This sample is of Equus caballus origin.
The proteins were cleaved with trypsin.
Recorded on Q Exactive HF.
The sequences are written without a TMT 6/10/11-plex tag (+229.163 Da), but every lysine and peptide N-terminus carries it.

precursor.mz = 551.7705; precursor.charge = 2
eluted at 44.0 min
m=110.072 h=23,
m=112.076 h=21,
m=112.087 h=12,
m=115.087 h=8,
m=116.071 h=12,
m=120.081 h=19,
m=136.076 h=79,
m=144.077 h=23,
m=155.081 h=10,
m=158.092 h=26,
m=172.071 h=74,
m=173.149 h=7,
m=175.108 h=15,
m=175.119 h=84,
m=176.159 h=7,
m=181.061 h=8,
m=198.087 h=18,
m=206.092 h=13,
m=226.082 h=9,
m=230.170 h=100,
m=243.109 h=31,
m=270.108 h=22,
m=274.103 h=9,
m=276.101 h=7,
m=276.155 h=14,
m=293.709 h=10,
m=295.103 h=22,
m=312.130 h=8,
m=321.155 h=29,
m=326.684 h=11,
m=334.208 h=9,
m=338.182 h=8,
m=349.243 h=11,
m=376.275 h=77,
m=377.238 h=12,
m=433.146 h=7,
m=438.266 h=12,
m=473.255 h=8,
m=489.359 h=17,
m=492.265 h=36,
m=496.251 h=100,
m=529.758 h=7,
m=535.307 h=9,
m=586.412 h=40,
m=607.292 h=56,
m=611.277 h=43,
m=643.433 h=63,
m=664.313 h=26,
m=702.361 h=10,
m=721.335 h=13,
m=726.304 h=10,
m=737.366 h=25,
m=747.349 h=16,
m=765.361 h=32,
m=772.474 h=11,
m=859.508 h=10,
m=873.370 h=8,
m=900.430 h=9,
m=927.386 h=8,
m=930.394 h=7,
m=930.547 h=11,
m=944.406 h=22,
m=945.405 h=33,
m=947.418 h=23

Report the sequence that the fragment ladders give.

The neutral mass calculated from the precursor m/z 551.7705 and charge 2+ is 1101.526 Da.

In the y series, reading runs from the C-terminus and begins at water plus a proton (19.018):
y1 175.119: +156.101 = R
y2 338.182: +163.063 = Y
y4 496.251: +158.069 = possibly A + S, or G + T (order not shown)
y5 611.277: +115.026 = D
y6 726.304: +115.027 = D
The last y ion falls 376.23 short of MH+, which corresponds to F with the terminal +229.16

b ions, from the N-terminus, starting at a proton (1.007):
b1 377.238: +376.231 = F with the terminal +229.16
b2 492.265: +115.027 = D
b3 607.292: +115.027 = D
b4 664.313: +57.021 = G
b5 765.361: +101.048 = T
Subtract the last b ion from the whole peptide (MH+, less water): 319.16 = possibly R + Y (order not shown)

The sequence assigned to this spectrum is FDDGTYR, and its computed mass is 1101.529 Da.

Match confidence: 99%
Fragment assignments:
ion	m/z
R-NH3 immonium	112.087
F immonium	120.081
Y immonium	136.076
y1-NH3	158.092
y1	175.119
tag ion	230.170
internal DGT	274.103
y2-NH3	321.155
y2	338.182
a1	349.243
b1	377.238
b2	492.265
y4	496.251
b3	607.292
y5	611.277
b4	664.313
y6	726.304
a5	737.366
b5-H2O	747.349
b5	765.361